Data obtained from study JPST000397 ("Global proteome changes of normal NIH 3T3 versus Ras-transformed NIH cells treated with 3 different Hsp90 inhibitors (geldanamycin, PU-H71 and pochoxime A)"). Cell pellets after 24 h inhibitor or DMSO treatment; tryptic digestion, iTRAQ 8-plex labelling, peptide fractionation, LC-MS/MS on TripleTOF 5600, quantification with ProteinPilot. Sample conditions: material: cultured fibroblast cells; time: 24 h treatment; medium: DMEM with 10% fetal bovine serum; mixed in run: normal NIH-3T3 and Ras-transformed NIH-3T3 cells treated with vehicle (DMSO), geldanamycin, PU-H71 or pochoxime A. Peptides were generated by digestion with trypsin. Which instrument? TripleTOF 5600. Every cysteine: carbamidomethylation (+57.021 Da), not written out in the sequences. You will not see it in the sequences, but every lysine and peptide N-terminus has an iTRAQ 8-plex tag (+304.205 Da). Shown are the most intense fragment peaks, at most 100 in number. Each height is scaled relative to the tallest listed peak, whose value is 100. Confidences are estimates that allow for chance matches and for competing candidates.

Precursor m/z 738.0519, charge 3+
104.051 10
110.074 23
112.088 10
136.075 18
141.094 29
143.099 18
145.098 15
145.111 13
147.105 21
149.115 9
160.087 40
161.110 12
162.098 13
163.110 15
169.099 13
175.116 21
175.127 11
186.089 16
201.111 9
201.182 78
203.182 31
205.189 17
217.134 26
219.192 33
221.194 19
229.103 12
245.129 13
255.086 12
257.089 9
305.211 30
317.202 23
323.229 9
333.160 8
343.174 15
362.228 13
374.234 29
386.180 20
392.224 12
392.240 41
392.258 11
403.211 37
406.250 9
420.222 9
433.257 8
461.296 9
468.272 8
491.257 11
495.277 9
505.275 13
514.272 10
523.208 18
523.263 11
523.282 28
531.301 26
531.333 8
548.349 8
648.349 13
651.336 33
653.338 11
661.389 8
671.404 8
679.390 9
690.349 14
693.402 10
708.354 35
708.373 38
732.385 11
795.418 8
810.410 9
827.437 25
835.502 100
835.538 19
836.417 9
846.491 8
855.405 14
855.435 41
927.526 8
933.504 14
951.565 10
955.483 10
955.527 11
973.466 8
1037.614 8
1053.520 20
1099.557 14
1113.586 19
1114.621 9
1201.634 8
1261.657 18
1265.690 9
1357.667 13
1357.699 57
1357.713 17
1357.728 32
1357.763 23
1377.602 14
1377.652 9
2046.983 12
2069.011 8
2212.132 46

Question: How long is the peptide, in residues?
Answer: 13 residues.

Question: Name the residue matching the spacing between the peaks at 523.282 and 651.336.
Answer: The distance between the peaks is 128.054, which fits the residue mass of glutamine (Q), 128.059.

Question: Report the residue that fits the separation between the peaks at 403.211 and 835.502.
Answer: Taking the difference yields 432.291, in agreement with lysine (K) with an iTRAQ 8-plex tag, residue mass 432.300.

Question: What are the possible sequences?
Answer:
  SMQGFPFYDKPMR: very high

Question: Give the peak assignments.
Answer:
- y1, 175.116
- y3, 403.211
- y4, 835.502
- y6, 1113.586
- y8, 1357.728
- b1, 392.240
- b2, 523.282
- b3, 651.336
- b4, 708.373
- b5, 855.435
- b7, 1099.557
- b9, 1377.652
- y3-NH3, 386.180
- y5-NH3, 933.504
- b2-H2O, 505.275
- b4-H2O, 690.349
- a5, 827.437
- precursor-NH3(3+), 732.385
- precursor, 2212.132
- imm M, 104.051
- imm Y, 136.075
- intact tag, 305.211

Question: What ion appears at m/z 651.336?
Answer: The ion b3 accounts for m/z 651.336: the first 3 residues (SMQ), charge 1+.